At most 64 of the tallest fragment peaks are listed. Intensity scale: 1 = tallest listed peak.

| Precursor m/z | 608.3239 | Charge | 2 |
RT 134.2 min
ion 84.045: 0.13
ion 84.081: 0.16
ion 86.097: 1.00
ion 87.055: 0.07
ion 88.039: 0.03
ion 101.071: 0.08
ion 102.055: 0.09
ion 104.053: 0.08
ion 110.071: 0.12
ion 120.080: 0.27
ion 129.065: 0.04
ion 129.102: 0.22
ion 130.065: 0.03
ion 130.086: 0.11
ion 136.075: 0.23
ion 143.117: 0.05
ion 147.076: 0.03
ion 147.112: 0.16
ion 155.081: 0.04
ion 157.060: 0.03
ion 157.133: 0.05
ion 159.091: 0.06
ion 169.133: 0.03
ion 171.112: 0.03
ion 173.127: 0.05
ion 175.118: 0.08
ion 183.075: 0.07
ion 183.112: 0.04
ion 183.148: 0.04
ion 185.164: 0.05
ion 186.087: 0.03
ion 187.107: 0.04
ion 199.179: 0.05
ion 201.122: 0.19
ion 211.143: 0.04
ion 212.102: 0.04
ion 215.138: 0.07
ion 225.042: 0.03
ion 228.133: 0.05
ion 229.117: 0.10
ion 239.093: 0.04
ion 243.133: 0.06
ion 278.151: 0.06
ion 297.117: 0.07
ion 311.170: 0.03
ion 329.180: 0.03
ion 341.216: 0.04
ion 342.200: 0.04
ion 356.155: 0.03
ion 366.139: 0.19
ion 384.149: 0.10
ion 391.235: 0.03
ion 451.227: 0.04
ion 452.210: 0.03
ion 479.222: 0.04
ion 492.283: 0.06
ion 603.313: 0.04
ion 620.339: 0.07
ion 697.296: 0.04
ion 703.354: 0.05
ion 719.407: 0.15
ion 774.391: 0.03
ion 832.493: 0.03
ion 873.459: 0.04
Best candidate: [Gln->pyro-Glu]-QANSLVQTLMK, 0.99
PTMs: cyclisation to pyroglutamate on the N-terminus
Chemical formula: C52H90N14O17S
Mass error: +0.3 ppm
Bond coverage: 9 of 10
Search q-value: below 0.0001
Protein match: Osteoclast-stimulating factor 1 (myo1eb, A0A671UE07)
Organism: Sparus aurata
Assignments: a1 at 84.045, Imm-K-NH3 at 84.081, Imm-L/I at 86.097, Imm-N at 87.055, Imm-Q at 101.071, Imm-M at 104.053, y1-H2O at 129.102, y1-NH3 at 130.086, y1 at 147.112, a2 at 155.081, int(SL-CO) at 173.127, b2 at 183.075, int(SL-H2O) at 183.112, int(AN) at 186.087, int(SL) at 201.122, int(TL) at 215.138, int(VQ) at 228.133, y2 at 278.151, b3 at 297.117, int(VQT-H2O) at 311.170, int(VQT) at 329.180, int(LVQ) at 341.216, a4 at 356.155, b4-H2O at 366.139, b4 at 384.149, y3 at 391.235, b5-H2O at 479.222, y4 at 492.283, y5-NH3 at 603.313, y5 at 620.339, y6 at 719.407, y7 at 832.493

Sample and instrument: The sample analysed here came from Sparus aurata. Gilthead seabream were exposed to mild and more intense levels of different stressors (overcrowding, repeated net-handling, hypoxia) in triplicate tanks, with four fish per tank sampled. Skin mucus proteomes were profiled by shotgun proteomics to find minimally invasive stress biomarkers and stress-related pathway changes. Experimental condition: material: skin mucus; treatment: hypoxia. Cleavage enzyme: trypsin. Instrument = Q Exactive.